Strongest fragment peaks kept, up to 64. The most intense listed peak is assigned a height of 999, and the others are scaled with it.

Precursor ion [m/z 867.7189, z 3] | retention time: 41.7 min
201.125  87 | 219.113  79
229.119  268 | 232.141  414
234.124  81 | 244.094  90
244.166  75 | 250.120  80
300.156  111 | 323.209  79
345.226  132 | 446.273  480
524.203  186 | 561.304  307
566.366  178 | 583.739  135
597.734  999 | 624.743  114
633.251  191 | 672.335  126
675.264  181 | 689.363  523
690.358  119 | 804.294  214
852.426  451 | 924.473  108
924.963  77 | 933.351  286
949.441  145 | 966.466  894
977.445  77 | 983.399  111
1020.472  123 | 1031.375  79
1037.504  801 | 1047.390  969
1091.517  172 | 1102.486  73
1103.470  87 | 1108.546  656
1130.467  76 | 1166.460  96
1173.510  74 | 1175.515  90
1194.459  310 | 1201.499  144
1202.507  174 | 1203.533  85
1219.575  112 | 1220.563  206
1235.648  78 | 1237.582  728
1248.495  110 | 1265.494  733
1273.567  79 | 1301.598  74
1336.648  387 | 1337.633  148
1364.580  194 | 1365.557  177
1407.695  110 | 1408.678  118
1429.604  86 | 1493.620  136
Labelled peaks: 201.125 internal VE-28 | 219.113 internal FA | 229.119 internal VE | 232.141 y2 | 244.094 internal EN | 300.156 internal AVE | 345.226 y3 | 446.273 y4 | 524.203 b8(2+) | 561.304 y5 | 597.734 b9(2+) | 624.743 b10-17(2+) | 633.251 b10(2+) | 672.335 y6-17 | 675.264 b5 | 689.363 y6 | 804.294 b6 | 852.426 y7 | 933.351 b7 | 949.441 y8-17 | 966.466 y8 | 983.399 b8-64 | 1020.472 y9-17 | 1037.504 y9 | 1047.390 b8 | 1091.517 y10-17 | 1108.546 y10 | 1130.467 b9-64 | 1166.460 a9 | 1194.459 b9 | 1201.499 b10-64 | 1202.507 b10-64 M+1 | 1219.575 y11-18 | 1220.563 y11-17 | 1237.582 y11 | 1265.494 b10 | 1336.648 y12 | 1364.580 b11 | 1407.695 y13 | 1429.604 b12-64 | 1493.620 b12
Peptide call: [Gln->pyro-Glu]-QMREM[Oxidation]EENFAVEAANYQDTIGR (55%) or [Gln->pyro-Glu]-QM[Oxidation]REMEENFAVEAANYQDTIGR (45%)
Protein: Vimentin (VIM, P08670)
Protein positions: 343-364
Species: Homo sapiens

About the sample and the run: The sample analysed here came from Homo sapiens. Experimental condition: material: primary hepatic stellate cells; treatment: recombinant His-tagged TSG-6; time: 2 h; extract: anti-His tag co-immunoprecipitation. Cleaved with trypsin. The peptide ions were fragmented by HCD; the mass spectrometer was Orbitrap Fusion.